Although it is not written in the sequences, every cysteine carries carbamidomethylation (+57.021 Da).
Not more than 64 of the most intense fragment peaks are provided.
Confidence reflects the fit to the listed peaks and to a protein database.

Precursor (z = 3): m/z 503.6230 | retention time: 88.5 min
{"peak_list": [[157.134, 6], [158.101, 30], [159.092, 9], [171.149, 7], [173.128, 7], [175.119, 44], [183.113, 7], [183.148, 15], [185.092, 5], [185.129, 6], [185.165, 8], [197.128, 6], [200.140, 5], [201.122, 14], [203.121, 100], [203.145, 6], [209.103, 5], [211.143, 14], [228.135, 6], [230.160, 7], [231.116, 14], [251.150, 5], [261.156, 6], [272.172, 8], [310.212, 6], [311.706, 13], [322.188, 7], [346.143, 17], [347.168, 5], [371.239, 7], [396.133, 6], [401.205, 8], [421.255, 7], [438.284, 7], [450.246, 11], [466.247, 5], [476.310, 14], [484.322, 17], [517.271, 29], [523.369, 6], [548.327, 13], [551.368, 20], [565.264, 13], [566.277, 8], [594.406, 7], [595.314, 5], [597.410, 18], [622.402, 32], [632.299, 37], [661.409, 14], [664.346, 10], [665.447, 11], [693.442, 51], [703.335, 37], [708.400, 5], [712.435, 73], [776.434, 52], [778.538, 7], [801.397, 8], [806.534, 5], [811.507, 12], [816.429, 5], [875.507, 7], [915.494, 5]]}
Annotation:
y1 +R 175.12
y3 +GD 347.17
y5 +GI 517.27
y6 +N[Deamidated] 632.30
y7 +A 703.34
y8 +L 816.43
b4 438.28
b5 +L 551.37
b6 +A 622.40
b6^2 311.71
b7 +A 693.44
b8 +L 806.53
b4-17 421.26
a5 523.37
a6 594.41
a7 665.45
internal GIG 228.14
Leading candidate: RIPALAALAN[Deamidated]GIGDR (confidence 99%)
Molecular formula: C65H113N21O20
Calculated mass: 1507.8471 Da
Precursor mass error: +0.1 ppm
Backbone bonds with an ion: 9 of 14
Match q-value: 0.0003
Source protein: Carbon-monoxide dehydrogenase (Acceptor) (coxM, Q1LRH7)
Species: Cupriavidus metallidurans
Measured neutral mass: 1507.847 Da

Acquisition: The sample analysed here came from Cupriavidus metallidurans CH34. The sample: medium: Tris-buffered mineral salt medium with sodium gluconate. The proteins underwent trypsin digestion. The mass spectrometer used was Orbitrap Exploris 480, with HCD as the fragmentation method.